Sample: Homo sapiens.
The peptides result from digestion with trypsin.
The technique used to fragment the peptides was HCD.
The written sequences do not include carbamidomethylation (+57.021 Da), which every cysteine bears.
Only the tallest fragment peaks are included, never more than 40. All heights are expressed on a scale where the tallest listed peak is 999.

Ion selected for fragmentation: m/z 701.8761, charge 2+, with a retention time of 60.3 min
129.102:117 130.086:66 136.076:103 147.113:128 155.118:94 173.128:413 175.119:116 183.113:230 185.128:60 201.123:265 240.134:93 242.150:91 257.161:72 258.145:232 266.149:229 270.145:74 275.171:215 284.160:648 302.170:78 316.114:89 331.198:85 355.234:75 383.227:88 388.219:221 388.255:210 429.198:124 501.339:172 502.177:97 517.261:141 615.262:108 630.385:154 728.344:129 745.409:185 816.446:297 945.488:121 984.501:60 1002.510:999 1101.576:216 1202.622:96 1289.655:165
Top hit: ISTVGEADELLQK [0.99]
Modified residues: none
Formula: C60H103N15O23
Precursor mass error: +1.8 ppm
Backbone bonds with an ion: 12 of 12
From protein: Disintegrin and metalloproteinase domain-containing protein 32 (ADAM32, Q8TC27)
Protein positions: 245-257
Observed mass: 1401.738 Da
Assignments: 147.113 (y_1) | 275.171 (y_2) | 388.255 (y_3) | 501.339 (y_4) | 630.385 (y_5) | 745.409 (y_6) | 816.446 (y_7) | 945.488 (y_8) | 1002.510 (y_9) | 1101.576 (y_10) | 1202.622 (y_11) | 1289.655 (y_12) | 201.123 (b_2) | 302.170 (b_3) | 129.102 (y_1-H2O) | 130.086 (y_1-NH3) | 257.161 (y_2-H2O) | 258.145 (y_2-NH3) | 984.501 (y_9-H2O) | 183.113 (b_2-H2O) | 284.160 (b_3-H2O) | 383.227 (b_4-H2O) | 173.128 (a_2) | 242.150 (internal LQ) | 316.114 (internal EAD) | 355.234 (internal LLQ) | 429.198 (internal ADEL)